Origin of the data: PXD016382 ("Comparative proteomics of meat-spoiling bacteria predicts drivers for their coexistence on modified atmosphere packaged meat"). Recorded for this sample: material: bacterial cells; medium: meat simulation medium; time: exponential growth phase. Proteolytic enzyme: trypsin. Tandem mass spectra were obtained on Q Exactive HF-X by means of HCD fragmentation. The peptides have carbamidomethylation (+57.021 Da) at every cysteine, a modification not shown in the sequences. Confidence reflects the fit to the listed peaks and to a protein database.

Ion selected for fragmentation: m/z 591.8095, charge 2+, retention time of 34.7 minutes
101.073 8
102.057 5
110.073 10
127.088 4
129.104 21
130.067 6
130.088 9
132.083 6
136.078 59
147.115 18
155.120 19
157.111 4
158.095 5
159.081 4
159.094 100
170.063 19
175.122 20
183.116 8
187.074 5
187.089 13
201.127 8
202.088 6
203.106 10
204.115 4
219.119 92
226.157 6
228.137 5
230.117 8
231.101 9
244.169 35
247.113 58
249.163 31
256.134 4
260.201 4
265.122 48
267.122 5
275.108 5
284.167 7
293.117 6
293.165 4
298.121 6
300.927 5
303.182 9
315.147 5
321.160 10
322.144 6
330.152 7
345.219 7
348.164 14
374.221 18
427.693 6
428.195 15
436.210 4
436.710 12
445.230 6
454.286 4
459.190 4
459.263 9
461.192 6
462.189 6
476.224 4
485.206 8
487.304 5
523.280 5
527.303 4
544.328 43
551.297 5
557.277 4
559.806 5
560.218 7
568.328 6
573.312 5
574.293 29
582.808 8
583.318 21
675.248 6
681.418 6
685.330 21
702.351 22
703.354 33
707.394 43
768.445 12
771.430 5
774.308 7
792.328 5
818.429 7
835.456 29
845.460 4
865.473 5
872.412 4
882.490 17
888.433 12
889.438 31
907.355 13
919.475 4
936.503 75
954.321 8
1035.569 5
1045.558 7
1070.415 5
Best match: M(ox)VTQYGIAGAR
How sure: confident, 99%
Modifications: oxidation on M1
Calculated mass: 1181.5863 Da
Mass error: +15.3 ppm
Intensity explained: 39%
Cleavages seen: 9 of 10
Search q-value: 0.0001
Organism: Brochothrix thermosphacta
Measured neutral mass: 1181.604 Da
Order taken from the database: G9-A10
Marked peaks: immonium Q (101.073), immonium Y (136.078), y1-H2O (157.111), y1-NH3 (158.095), y1 (175.122), b2-CH4SO (183.116), a2 (219.119), b2 (247.113), b3-CH4SO (284.167), y3 (303.182), b3-H2O (330.152), b3 (348.164), y4 (374.221), b4 (476.224), y5 (487.304), y6-NH3 (527.303), y6 (544.328), p-CH4SO 2+ (559.806), p-H2O 2+ (582.808), y7 (707.394), y8-NH3 (818.429), y8 (835.456), y9-NH3 (919.475), y9 (936.503), y10 (1035.569)
Probably co-isolated: EYWQDNTPK/2 at m/z 590.78, with y1 (147.115), y2 (244.169), b2 (293.117), y3 (345.219), y4 (459.263), y5 (574.293), y6 (702.351), y7 (888.433)